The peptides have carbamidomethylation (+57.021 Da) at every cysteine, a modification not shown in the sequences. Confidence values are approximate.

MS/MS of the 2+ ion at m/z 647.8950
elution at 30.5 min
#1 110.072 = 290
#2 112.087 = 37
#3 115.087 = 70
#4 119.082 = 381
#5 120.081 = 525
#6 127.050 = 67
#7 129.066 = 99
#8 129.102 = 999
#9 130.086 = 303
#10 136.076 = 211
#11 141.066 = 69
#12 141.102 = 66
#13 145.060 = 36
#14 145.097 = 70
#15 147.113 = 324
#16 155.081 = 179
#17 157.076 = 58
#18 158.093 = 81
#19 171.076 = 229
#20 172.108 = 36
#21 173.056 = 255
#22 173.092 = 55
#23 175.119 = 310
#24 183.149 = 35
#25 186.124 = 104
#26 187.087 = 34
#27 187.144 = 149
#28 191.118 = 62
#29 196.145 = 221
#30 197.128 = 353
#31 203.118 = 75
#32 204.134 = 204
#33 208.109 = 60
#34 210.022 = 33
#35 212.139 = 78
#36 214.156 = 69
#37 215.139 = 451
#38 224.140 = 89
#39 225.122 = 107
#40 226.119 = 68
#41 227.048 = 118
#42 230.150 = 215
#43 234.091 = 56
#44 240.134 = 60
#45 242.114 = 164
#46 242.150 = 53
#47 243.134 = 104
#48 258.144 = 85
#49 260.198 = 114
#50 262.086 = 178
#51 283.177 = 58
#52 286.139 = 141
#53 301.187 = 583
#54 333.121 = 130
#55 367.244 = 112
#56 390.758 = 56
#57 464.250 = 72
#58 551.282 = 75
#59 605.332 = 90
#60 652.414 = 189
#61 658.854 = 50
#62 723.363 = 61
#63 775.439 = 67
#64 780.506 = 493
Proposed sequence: (carb)-EITKPLRPLGK (0.75) or something else (0.25)
What each peak is:
* 112.09 = immonium R-NH3
* 129.10 = y1-H2O
* 130.09 = y1-NH3
* 145.06 = a1
* 147.11 = y1
* 173.06 = b1
* 186.12 = y2-H2O
* 204.13 = y2
* 258.14 = a2
* 286.14 = b2
* 390.76 = y7++
* 780.51 = y7

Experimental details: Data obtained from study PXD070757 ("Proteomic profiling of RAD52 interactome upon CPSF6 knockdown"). Sample origin: Homo sapiens. Recorded for this sample: strain: HEK293T; material: cells; treatment: RAD52-FLAG bait; extract: anti-FLAG immunoprecipitation. The digest was prepared with trypsin. Spectra were recorded on Q Exactive using HCD fragmentation.